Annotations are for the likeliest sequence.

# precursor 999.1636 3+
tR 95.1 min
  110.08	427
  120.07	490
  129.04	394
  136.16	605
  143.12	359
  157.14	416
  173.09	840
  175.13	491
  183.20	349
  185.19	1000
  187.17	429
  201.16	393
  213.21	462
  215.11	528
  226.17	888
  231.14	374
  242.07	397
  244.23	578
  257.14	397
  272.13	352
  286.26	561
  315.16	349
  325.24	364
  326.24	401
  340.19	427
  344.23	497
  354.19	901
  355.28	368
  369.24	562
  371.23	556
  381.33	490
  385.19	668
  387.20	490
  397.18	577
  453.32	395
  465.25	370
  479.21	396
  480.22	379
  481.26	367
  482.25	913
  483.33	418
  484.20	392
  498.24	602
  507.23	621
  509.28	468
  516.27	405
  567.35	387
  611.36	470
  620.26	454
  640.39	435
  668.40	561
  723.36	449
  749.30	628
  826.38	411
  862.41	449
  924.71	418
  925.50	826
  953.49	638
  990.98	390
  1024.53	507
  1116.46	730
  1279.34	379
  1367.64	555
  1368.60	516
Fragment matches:
110.08,H immonium
136.16,Y immonium
173.09,b2
226.17,y2-H2O
244.23,y2
286.26,b3
381.33,y3
387.20,b4
509.28,y5
516.27,b5
640.39,y6
826.38,y7
1367.64,y12
1368.60,y12 iso1
Candidate: TALTELYGIANPQQQPMAELWMGAHPK
Posterior probability: 45%
Competing matches: TAITELYGIANPQQQPMAELWMGAHPK - 45%
Leucine and isoleucine cannot be told apart here.

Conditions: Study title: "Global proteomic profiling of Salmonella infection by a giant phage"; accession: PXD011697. The sample: organism: Salmonella enterica serovar Typhimurium; material: cells; medium: M9CA medium with glucose. Digested with trypsin. Analysis was carried out on Orbitrap Fusion Lumos. Fragment masses are of low resolution, good to about 0.5 m/z.